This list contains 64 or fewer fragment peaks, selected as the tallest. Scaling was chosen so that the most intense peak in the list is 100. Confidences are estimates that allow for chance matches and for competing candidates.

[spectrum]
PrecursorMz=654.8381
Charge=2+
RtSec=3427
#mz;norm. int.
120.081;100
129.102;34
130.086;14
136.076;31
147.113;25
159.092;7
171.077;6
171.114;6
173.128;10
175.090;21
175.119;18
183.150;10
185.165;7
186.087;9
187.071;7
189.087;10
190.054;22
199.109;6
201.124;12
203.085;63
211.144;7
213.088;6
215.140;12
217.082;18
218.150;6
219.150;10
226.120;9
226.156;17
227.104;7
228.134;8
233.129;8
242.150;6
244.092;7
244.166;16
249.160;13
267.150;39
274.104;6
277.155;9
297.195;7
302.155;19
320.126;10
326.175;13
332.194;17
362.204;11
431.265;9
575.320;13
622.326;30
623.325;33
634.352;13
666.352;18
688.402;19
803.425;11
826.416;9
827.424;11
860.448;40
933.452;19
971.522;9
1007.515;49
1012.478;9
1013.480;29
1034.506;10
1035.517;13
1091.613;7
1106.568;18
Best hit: MAVFGDLGSVNAK
Conf.: 0.99
PTMs: none
Theoretical neutral mass: 1307.6544 Da
Precursor mass error: +5.6 ppm
Precursor neutral mass: 1307.662 Da
Residues whose order the peaks leave open: M1-A2, G8-S9
Fragment annotation: 120.08 = Imm-F, 129.10 = y1-H2O, 130.09 = y1-NH3, 147.11 = y1, 171.11 = int(AV), 175.09 = a2, 186.09 = int(NA), 201.12 = y2-NH3, 203.09 = b2, 218.15 = y2, 302.16 = b3, 320.13 = int(FGD), 332.19 = y3, 431.27 = y4, 575.32 = y6, 688.40 = y7, 803.43 = y8, 860.45 = y9, 1007.52 = y10, 1106.57 = y11

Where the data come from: Digested with trypsin. The experiment used Orbitrap Fusion Lumos as its mass spectrometer.